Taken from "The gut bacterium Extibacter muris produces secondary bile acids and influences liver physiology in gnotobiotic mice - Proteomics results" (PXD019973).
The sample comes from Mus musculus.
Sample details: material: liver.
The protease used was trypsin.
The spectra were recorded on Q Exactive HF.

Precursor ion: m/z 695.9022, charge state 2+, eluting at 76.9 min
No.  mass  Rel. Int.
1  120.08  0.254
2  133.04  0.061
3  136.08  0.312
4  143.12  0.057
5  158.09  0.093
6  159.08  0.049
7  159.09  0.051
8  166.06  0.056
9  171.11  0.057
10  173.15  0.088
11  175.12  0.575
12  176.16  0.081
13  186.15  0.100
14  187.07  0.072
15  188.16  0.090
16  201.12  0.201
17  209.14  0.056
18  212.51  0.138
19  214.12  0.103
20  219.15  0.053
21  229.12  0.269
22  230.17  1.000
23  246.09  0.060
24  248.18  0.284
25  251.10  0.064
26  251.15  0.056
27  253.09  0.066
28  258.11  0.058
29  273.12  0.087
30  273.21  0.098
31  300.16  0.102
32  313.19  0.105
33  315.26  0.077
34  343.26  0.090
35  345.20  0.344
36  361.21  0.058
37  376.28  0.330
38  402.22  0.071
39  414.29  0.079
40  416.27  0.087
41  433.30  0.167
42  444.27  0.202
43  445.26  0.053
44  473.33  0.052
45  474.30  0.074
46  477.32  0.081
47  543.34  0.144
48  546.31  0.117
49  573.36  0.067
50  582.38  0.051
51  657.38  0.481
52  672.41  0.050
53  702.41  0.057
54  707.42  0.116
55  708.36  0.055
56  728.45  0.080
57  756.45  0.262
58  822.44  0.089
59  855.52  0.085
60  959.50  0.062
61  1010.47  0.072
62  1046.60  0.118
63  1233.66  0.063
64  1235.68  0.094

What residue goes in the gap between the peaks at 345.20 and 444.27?
Gap: 99.07 | Match: valine (V) | Residue mass: 99.07

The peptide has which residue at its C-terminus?
The residue is arginine (R).

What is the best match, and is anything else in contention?
- [+229.1629]-DVVNVVFVDR - 0.90

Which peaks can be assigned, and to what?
{"intact tag": 230.17, "y1": 175.12, "b4": 657.38, "b1": 345.20, "b5": 756.45, "F immonium": 120.08, "b2": 444.27, "b3": 543.34, "y9": 1046.60, "internal VVN": 313.19, "y1-NH3": 158.09, "a2": 416.27, "y2-NH3": 273.12, "b6": 855.52, "a5": 728.45}